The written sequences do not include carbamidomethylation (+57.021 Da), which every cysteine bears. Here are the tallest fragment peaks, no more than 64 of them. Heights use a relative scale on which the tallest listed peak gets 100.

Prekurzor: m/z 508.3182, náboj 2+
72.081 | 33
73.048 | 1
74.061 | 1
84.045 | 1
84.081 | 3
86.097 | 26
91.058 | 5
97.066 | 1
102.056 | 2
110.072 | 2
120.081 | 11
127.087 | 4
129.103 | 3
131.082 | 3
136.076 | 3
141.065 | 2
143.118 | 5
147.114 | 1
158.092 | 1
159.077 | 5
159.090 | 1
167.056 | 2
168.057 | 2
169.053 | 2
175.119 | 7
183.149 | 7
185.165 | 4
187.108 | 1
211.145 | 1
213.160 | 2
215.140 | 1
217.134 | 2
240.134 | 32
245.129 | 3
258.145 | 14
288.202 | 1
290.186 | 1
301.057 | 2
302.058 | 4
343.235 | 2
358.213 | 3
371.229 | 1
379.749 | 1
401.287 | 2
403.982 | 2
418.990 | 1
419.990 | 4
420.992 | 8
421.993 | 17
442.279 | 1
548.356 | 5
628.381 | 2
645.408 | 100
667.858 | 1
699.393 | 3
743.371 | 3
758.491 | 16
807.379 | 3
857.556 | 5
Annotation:
- 72.081: imm V
- 86.097: imm L/I
- 120.081: imm F
- 131.082: a2
- 141.065: b2-H2O
- 158.092: y1-NH3
- 159.077: b2
- 175.119: y1
- 183.149: internal LP-CO
- 185.165: internal VL-CO
- 187.108: internal SV
- 211.145: internal LP
- 213.160: internal VL
- 217.134: internal PF-CO
- 240.134: b3-H2O
- 245.129: internal PF
- 258.145: b3
- 288.202: y2
- 343.235: a4
- 358.213: internal LPF
- 371.229: b4
- 379.749: y6²⁺
- 401.287: y3
- 548.356: y4
- 628.381: y5-NH3
- 645.408: y5
- 758.491: y6
- 857.556: y7
Putative peptide: ASVLPFILR
Certainty: near certain
Competing matches: none close
PTMs: none; Chemical formula: C49H82N12O11; Monoisotopic mass: 1014.6226 Da; Precursor mass error: -0.7 ppm; Intensity explained: 76%; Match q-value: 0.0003; Neutral mass: 1014.622 Da; Residues whose order the peaks leave open: A1-S2

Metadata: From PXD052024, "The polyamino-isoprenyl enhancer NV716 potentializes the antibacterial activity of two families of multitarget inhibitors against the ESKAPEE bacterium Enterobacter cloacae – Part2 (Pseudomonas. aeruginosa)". The biological source of the sample is Pseudomonas aeruginosa BWHPSA046. Conditions of this sample: strain: PAO1; material: total cell lysate; extract: streptavidin enrichment of desthiobiotin-clicked proteins. The peptides result from digestion with trypsin. MS instrument: Q Exactive Plus. Note that fragments of known charge are reported as if singly charged.